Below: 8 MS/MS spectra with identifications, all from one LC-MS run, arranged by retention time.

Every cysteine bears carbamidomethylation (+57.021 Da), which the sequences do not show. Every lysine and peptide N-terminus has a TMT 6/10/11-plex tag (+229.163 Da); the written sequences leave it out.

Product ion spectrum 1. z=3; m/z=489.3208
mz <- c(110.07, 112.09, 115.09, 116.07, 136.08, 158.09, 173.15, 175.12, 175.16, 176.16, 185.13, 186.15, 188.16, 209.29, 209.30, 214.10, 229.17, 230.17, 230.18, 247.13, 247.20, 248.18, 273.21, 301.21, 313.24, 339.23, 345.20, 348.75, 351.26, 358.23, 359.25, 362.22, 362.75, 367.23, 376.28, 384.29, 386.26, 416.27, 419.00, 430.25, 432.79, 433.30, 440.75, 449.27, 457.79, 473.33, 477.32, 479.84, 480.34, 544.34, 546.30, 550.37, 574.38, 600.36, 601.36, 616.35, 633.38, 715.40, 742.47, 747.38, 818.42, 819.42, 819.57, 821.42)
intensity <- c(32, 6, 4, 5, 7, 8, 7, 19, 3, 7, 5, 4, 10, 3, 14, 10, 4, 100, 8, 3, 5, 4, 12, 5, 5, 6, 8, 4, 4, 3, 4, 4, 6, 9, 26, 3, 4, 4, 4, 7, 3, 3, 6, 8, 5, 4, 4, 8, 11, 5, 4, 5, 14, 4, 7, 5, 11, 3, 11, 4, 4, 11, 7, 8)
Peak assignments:
376.28: y_1
477.32: y_2
574.38: y_3
742.47: y_5
550.37: y_6²⁺
367.23: b_1
362.75: b_2²⁺
339.23: a_1
110.07: imm(H)
230.17: cleaved tag
Peptide: HKPAPTK [highly likely]
Elemental formula: C59[13C]12H119N14[15N]3O15
Theoretical neutral mass: 1464.9385 Da
Taxon: Homo sapiens
Order not fixed by the main ion series: P3-A4

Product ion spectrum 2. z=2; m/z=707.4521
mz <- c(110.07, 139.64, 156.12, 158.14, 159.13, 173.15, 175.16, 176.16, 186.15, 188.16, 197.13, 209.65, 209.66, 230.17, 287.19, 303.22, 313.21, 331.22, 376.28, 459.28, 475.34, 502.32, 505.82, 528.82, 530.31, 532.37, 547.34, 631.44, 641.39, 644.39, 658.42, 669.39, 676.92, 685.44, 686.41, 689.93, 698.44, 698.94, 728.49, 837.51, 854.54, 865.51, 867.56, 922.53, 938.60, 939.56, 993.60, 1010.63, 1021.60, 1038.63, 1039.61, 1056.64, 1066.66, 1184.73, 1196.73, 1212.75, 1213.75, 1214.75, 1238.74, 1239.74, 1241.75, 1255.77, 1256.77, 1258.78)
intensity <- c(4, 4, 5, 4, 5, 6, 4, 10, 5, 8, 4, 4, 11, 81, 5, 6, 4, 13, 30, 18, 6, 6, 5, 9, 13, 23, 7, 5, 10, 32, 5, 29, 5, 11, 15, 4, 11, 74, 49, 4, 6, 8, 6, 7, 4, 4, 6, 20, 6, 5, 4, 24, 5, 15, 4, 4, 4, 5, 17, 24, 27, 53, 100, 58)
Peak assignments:
376.28: y_1
475.34: y_2
532.37: y_3
631.44: y_4
728.49: y_5
331.22: b_1
459.28: b_2
530.31: b_3
686.41: b_4
939.56: b_7
1038.63: b_8
867.56: y_6-NH3
938.60: y_7-NH3
1066.66: y_8-NH3
669.39: b_4-NH3
865.51: b_6-NH3
922.53: b_7-NH3
1021.60: b_8-NH3
303.22: a_1
502.32: a_3
658.42: a_4
1010.63: a_8
698.44: parent-H2O²⁺
698.94: parent-NH3²⁺
230.17: cleaved tag
Peptide: TQARPVGVK [almost certain]
Elemental formula: C57[13C]8H114N16[15N]2O16
Theoretical neutral mass: 1412.8869 Da
Taxon: Homo sapiens
Order not fixed by the main ion series: none

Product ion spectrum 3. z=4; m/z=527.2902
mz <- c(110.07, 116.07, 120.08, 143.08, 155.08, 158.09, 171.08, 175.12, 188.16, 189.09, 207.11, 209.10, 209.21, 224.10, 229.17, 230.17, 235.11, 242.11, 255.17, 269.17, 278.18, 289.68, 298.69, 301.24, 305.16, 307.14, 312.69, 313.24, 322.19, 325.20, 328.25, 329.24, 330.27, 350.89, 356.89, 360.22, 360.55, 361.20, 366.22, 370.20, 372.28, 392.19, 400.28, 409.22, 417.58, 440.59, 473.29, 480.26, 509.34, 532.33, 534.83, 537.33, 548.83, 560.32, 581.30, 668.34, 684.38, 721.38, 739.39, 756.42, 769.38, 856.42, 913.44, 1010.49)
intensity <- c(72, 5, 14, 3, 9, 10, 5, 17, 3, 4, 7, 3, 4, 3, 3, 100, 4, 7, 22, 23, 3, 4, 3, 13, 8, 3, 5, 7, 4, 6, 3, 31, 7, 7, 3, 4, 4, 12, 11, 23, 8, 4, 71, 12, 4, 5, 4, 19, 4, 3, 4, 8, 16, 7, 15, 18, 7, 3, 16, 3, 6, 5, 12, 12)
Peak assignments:
175.12: y_1
322.19: y_2
409.22: y_3
480.26: y_4
581.30: y_5
668.34: y_6
769.38: y_7
856.42: y_8
913.44: y_9
1010.49: y_10
684.38: y_11²⁺
329.24: b_1
400.28: b_2
537.33: b_3
269.17: b_3²⁺
312.69: b_4²⁺
739.39: b_5
370.20: b_5²⁺
548.83: b_6²⁺
366.22: b_6³⁺
417.58: b_8³⁺
158.09: y_1-NH3
305.16: y_2-NH3
392.19: y_3-NH3
721.38: b_5-H2O
361.20: b_5-H2O²⁺
301.24: a_1
372.28: a_2
509.34: a_3
155.08: int(PG)
171.08: int(ST-H2O)
189.09: int(ST)
207.11: int(SF-CO)
209.10: int(AH)
224.10: int(PGS-H2O)
235.11: int(SF)
242.11: int(PGS)
473.29: int(DK)
560.32: int(SDK)
110.07: imm(H)
120.08: imm(F)
230.17: cleaved tag
Peptide: VAHSDKPGSTSTASFR [almost certain]
Elemental formula: C85[13C]8H150N24[15N]2O29
Theoretical neutral mass: 2105.1271 Da
Taxon: Homo sapiens
Order not fixed by the main ion series: none

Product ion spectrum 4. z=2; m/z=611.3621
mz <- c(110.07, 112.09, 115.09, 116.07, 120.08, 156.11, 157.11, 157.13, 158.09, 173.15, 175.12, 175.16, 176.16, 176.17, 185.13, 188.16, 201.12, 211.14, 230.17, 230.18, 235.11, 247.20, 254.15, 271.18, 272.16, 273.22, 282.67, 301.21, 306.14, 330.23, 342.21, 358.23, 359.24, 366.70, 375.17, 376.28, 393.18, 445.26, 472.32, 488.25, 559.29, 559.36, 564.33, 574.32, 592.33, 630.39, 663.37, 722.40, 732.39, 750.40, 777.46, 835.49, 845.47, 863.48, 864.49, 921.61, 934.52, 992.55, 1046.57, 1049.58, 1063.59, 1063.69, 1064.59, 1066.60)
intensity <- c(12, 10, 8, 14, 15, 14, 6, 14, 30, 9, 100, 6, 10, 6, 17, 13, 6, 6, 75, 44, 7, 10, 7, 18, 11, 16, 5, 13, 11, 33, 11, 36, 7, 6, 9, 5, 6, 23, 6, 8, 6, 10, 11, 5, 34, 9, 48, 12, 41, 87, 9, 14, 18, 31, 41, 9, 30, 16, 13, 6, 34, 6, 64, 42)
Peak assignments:
175.12: y_1
359.24: y_3
472.32: y_4
559.36: y_5
630.39: y_6
777.46: y_7
864.49: y_8
358.23: b_1
445.26: b_2
592.33: b_3
663.37: b_4
750.40: b_5
863.48: b_6
934.52: b_7
157.11: y_1-H2O
158.09: y_1-NH3
271.18: y_2-NH3
342.21: y_3-NH3
574.32: b_3-H2O
732.39: b_5-H2O
845.47: b_6-H2O
330.23: a_1
564.33: a_3
722.40: a_5
835.49: a_6
157.13: int(LA-CO)
185.13: int(LA)
201.12: int(SL)
235.11: int(SF)
254.15: int(ASL-H2O)
272.16: int(ASL)
306.14: int(SFA)
393.18: int(SFAS)
112.09: imm(R-NH3)
120.08: imm(F)
230.17: cleaved tag
Peptide: QSFASLALR [almost certain]
Elemental formula: C52[13C]4H93N14[15N]O15
Theoretical neutral mass: 1220.7080 Da
Taxon: Homo sapiens
Order not fixed by the main ion series: none

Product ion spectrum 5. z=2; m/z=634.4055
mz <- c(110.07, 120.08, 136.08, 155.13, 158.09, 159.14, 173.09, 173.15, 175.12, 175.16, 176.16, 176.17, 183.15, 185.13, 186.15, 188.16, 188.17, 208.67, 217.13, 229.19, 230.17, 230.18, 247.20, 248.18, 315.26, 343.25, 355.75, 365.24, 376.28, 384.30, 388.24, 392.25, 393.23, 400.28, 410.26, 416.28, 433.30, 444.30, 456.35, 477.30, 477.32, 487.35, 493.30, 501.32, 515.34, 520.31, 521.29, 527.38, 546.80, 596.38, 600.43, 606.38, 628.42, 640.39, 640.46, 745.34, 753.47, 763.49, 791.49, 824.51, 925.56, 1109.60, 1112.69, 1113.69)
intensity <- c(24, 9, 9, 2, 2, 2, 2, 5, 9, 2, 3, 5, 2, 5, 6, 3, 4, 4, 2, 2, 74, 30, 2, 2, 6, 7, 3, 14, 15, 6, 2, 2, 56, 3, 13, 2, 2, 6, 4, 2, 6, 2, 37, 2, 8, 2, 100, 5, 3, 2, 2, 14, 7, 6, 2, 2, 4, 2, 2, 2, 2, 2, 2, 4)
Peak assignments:
376.28: y_1
477.32: y_2
640.39: y_3
753.47: y_4
824.51: y_5
925.56: y_6
343.25: b_1
444.30: b_2
515.34: b_3
628.42: b_4
791.49: b_5
315.26: a_1
487.35: a_3
600.43: a_4
763.49: a_5
136.08: imm(Y)
230.17: cleaved tag
Peptide: LTALYTK [highly likely]
Elemental formula: C54[13C]8H104N10[15N]2O15
Theoretical neutral mass: 1266.7953 Da
Taxon: Homo sapiens
Order not fixed by the main ion series: none

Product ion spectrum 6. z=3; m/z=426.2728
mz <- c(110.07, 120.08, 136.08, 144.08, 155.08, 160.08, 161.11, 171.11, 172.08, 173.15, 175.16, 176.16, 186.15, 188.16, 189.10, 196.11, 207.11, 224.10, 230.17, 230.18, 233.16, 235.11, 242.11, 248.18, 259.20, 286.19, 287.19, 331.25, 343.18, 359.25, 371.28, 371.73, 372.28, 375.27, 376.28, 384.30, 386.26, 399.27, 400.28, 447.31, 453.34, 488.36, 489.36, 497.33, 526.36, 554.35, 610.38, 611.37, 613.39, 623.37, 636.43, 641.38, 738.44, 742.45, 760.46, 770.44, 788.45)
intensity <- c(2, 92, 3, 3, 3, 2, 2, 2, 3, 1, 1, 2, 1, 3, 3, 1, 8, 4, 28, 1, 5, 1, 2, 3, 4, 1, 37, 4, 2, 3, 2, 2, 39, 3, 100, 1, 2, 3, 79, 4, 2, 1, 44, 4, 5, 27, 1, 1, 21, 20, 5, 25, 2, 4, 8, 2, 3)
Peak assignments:
376.28: y_1
489.36: y_2
636.43: y_3
287.19: b_1
400.28: b_2
497.33: b_3
554.35: b_4
641.38: b_5
788.45: b_6
359.25: y_1-NH3
623.37: b_5-H2O
770.44: b_6-H2O
259.20: a_1
372.28: a_2
526.36: a_4
613.39: a_5
760.46: a_6
155.08: int(PG)
207.11: int(SF-CO)
224.10: int(PGS-H2O)
235.11: int(SF)
242.11: int(PGS)
120.08: imm(F)
230.17: cleaved tag
Peptide: GLPGSFIK [almost certain]
Elemental formula: C55[13C]8H103N11[15N]2O14
Theoretical neutral mass: 1275.7957 Da
Order not fixed by the main ion series: none

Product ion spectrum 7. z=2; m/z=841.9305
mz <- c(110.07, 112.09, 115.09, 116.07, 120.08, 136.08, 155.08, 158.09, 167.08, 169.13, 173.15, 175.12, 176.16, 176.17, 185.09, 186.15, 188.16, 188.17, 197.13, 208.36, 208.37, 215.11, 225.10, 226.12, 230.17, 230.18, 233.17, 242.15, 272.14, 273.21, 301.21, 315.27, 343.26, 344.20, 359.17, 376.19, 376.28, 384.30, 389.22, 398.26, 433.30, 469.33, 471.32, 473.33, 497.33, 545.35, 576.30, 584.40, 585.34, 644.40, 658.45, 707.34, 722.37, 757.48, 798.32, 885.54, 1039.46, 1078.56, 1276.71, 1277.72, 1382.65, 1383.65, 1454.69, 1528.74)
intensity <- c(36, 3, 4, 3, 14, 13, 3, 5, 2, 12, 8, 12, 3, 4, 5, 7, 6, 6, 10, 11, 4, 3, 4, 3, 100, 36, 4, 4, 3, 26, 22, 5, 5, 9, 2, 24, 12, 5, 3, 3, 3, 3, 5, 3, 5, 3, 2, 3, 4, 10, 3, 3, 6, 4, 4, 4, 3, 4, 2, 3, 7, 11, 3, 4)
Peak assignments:
175.12: y_1
376.19: y_4
798.32: y_7
1039.46: y_9
1382.65: y_12
301.21: b_1
398.26: b_2
497.33: b_3
644.40: b_4
757.48: b_5
885.54: b_6
158.09: y_1-NH3
215.11: y_2-NH3
272.14: y_3-NH3
359.17: y_4-NH3
273.21: a_1
469.33: a_3
344.20: int(PVF)
389.22: int(FLQ)
585.34: int(PVFLQ)
112.09: imm(R-NH3)
120.08: imm(F)
230.17: cleaved tag
1383.65: y_12 13C
Peptide: APVFLQFCDSGGR [almost certain]
Elemental formula: C72[13C]4H116N19[15N]O21S
Theoretical neutral mass: 1681.8449 Da
Taxon: Homo sapiens
Order not fixed by the main ion series: F7-D9, S10-G12

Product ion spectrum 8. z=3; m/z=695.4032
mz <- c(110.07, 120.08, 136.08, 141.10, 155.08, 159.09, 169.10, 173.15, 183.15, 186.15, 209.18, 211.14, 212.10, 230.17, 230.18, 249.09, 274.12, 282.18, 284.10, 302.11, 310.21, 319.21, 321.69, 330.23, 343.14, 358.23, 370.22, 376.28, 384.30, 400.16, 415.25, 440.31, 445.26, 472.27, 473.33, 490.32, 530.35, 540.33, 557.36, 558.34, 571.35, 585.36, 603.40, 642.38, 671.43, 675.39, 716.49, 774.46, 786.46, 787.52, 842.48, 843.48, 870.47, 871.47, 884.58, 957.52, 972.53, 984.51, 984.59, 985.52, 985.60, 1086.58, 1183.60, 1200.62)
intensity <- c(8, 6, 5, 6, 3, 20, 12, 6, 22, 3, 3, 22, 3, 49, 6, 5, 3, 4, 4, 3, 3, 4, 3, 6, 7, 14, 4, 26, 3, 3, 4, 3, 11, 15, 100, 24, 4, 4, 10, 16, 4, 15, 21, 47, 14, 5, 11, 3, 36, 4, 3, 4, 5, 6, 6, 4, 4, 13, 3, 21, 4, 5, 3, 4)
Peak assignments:
376.28: y_1
490.32: y_2
603.40: y_3
716.49: y_4
787.52: y_5
884.58: y_6
358.23: b_1
445.26: b_2
558.34: b_3
671.43: b_4
786.46: b_5
972.53: b_6
1086.58: b_7
1200.62: b_8
540.33: b_3-H2O
1183.60: b_8-NH3
330.23: a_1
530.35: a_3
282.18: int(PAI)
159.09: imm(W)
230.17: cleaved tag
Peptide: QSLIDWNNPAIINK [almost certain]
Elemental formula: C89[13C]8H156N22[15N]2O26
Theoretical neutral mass: 2083.1832 Da
Taxon: Homo sapiens
Order not fixed by the main ion series: none

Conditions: Species sampled: Homo sapiens. Recorded for this sample: run type: fraction series; material: cells; fraction: 7. Digestion: trypsin. The measurements used Q Exactive HF as the mass spectrometer and HCD for fragmentation.